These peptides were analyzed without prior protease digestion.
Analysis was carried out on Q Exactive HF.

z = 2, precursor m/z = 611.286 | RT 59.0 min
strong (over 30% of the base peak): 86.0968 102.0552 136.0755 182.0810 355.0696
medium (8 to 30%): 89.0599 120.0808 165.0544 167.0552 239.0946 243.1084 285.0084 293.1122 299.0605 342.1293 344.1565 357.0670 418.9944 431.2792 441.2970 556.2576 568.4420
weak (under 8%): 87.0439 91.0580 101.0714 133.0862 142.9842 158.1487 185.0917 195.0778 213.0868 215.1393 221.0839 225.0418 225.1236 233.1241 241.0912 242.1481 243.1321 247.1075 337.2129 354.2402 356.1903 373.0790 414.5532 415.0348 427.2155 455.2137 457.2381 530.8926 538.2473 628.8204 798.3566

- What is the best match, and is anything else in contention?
  [Gln->pyro-Glu]-QTELTNQLEY (0.99)

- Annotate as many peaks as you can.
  [(182.0810, "y1"), (213.0868, "b2"), (342.1293, "b3"), (455.2137, "b4"), (556.2576, "b5"), (798.3566, "b7"), (293.1122, "y2-H2O"), (195.0778, "b2-H2O"), (538.2473, "b5-H2O"), (185.0917, "a2"), (427.2155, "a4"), (344.1565, "int TNQ"), (356.1903, "int NQL"), (457.2381, "int LTNQ"), (86.0968, "imm. L/I"), (101.0714, "imm. Q"), (102.0552, "imm. E"), (136.0755, "imm. Y")]